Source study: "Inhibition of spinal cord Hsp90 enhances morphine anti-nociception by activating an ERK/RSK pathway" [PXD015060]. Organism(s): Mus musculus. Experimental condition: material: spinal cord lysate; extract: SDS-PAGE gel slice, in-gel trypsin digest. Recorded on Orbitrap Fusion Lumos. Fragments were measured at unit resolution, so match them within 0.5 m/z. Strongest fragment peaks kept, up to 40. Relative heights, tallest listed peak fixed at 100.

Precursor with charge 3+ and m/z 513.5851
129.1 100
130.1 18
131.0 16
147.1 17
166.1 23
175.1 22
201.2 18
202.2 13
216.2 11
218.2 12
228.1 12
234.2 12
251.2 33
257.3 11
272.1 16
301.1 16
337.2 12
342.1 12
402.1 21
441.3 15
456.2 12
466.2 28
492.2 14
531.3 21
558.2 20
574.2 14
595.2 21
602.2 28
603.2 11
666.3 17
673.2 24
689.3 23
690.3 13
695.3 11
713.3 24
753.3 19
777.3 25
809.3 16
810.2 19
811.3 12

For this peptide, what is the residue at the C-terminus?
K, lysine.

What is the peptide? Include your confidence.
VKNSEDLSAETM[+15.9949]AK [secure, 99%]

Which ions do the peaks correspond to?
129.1: y1-18, 466.2: y4, 673.2: b6, 595.2: y5, 558.2: b5, 753.3: y7, 147.1: y1, 666.3: y6, 218.2: y2, 342.1: b3, 337.2: b6(2+), 228.1: b2

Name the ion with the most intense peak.
The peak at m/z 129.1 is assigned to y1-18, which represents the last residue (K), charge 1+ after loss of water.